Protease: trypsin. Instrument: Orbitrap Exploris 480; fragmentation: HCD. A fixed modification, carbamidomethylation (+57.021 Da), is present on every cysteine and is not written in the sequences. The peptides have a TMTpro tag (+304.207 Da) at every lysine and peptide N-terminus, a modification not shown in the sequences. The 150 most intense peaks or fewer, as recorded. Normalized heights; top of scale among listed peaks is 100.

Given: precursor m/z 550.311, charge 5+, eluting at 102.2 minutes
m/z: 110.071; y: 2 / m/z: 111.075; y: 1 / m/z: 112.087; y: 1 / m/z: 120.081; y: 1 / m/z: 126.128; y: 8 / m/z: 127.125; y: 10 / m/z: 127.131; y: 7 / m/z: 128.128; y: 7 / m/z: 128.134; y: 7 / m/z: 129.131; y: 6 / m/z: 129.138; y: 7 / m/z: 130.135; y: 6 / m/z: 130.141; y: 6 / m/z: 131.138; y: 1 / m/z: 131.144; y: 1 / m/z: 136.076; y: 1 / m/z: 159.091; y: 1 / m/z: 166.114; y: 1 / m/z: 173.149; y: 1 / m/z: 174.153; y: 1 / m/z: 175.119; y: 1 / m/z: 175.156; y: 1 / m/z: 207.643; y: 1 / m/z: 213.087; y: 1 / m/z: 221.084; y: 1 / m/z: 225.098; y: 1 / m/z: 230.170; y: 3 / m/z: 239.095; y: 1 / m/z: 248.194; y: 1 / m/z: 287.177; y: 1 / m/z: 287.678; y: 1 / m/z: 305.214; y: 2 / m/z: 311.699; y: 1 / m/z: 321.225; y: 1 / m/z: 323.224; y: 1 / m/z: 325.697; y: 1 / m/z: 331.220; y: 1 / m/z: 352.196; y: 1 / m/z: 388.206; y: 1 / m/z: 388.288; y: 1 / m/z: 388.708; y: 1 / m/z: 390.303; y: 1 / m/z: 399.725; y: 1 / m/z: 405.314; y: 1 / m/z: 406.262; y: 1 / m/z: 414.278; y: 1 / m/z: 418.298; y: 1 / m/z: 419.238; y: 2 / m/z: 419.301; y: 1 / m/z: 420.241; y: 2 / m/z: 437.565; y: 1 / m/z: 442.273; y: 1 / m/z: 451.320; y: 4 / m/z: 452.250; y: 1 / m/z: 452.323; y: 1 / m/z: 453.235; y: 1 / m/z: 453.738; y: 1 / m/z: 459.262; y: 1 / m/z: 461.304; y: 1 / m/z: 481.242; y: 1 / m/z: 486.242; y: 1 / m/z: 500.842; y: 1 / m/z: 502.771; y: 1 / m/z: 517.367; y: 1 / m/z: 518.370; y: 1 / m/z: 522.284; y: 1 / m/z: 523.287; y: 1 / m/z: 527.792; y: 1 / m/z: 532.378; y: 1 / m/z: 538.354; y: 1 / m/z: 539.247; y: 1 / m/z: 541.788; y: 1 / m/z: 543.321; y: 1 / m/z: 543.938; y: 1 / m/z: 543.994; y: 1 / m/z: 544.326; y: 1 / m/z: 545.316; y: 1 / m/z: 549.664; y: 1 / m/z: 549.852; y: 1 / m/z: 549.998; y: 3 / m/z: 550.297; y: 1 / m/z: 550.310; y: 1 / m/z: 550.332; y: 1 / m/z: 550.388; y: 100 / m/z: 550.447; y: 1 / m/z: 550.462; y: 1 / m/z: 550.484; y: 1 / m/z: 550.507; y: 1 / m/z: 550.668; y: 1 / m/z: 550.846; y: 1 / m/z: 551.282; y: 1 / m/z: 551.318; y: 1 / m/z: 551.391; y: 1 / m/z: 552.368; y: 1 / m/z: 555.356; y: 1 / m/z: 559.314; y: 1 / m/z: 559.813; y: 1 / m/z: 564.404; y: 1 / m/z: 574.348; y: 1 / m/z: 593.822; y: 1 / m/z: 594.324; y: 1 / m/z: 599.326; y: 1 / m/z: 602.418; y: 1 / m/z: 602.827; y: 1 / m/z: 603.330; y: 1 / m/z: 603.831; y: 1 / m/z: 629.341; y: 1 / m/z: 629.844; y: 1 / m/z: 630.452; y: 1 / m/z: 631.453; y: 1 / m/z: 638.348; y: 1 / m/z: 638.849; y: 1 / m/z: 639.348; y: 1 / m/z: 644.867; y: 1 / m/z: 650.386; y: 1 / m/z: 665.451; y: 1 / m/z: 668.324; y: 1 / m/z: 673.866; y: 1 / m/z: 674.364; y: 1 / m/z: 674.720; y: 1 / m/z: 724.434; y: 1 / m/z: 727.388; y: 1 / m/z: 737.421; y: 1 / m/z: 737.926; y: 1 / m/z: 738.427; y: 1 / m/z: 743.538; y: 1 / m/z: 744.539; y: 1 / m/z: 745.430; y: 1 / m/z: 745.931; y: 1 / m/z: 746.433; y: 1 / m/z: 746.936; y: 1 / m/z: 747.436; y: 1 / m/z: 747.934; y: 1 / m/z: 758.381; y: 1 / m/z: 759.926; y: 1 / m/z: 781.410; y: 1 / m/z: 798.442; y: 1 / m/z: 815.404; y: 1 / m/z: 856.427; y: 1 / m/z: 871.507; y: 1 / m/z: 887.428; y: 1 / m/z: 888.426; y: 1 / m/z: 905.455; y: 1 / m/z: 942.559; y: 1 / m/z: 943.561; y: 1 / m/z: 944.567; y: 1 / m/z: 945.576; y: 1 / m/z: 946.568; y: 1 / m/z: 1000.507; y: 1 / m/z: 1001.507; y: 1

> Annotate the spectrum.
175.119 y1 +R
486.242 y4 +SHS
599.326 y5 +L
727.388 y6 +Q
856.427 y7 +E
644.867 y8++ +K
420.241 b1 +D
453.235 b5++
502.771 b6++ +V
559.314 b7++ +L
602.827 b8++ +S
638.348 b9++ +A
673.866 b10++ +A
946.568 b12++ +LK
593.822 b8-H2O++
629.341 b9-H2O++
550.310 precursor^5
110.071 Imm-H
112.087 Imm-R-NH3
305.214 tag ion
126.128 reporter ion
127.125 reporter ion
127.131 reporter ion
128.128 reporter ion
128.134 reporter ion
129.131 reporter ion
129.138 reporter ion
130.135 reporter ion
130.141 reporter ion
131.138 reporter ion
131.144 reporter ion
111.075 Imm-H iso1
453.738 b5++ iso1
559.813 b7++ iso1
594.324 b8-H2O++ iso1
603.330 b8++ iso1
603.831 b8++ iso2
629.844 b9-H2O++ iso1
638.849 b9++ iso1
639.348 b9++ iso2
674.364 b10++ iso1

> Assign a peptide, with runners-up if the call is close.
DRDVDVLSAALKEQLSHSR [0.99]

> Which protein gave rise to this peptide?
Mitochondrial potassium channel (CCDC51, Q96ER9), residues 293 to 311.

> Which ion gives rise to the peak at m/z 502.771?
It is b6++ at m/z 502.771: the first 6 residues (DRDVDV), charge 2+.

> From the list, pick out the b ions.
b1, b5, b6, b7, b8, b9, b10 and b12.

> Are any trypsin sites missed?
2, on the C-terminal side of R2 and K12.